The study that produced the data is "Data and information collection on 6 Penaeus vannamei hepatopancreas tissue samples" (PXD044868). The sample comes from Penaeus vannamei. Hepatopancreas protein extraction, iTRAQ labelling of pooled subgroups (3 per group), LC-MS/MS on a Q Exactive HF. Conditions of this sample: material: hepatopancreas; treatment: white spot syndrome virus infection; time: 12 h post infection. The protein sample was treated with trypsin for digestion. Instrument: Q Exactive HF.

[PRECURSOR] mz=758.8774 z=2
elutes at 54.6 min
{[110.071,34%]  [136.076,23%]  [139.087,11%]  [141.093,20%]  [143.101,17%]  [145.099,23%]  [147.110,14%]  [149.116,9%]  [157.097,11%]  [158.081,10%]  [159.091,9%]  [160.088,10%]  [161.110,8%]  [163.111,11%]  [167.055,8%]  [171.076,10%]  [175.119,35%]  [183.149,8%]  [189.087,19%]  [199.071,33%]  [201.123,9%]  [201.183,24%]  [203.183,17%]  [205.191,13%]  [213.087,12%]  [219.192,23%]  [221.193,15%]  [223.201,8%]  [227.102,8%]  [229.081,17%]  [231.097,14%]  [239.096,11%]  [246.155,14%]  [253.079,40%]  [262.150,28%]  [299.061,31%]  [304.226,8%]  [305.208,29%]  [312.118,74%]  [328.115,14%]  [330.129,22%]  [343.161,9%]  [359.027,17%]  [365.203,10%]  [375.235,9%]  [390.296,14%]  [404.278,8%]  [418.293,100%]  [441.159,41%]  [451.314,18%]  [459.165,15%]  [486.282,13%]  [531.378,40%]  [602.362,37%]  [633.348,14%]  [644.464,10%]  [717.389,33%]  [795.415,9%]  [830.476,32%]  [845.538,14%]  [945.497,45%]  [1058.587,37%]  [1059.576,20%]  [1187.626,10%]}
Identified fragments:
ion	m/z
y1	175.12
b2	229.08
y2	262.15
b3-H2O	312.12
b3	330.13
internal-IDN	343.16
y3	375.24
b4-H2O	441.16
y5	602.36
y6	717.39
y7	830.48
y8	945.50
y9	1058.59
y10	1187.63
Peptide call: [Acetyl]-ADTELDIDNLISR
Posterior probability: 99%
Mods: acetylation on the N-terminus | Chemical formula: C63H105N17O26 | Calculated mass: 1515.7417 Da | Precursor mass error: -0.9 ppm | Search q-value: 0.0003 | Observed mass: 1515.740 Da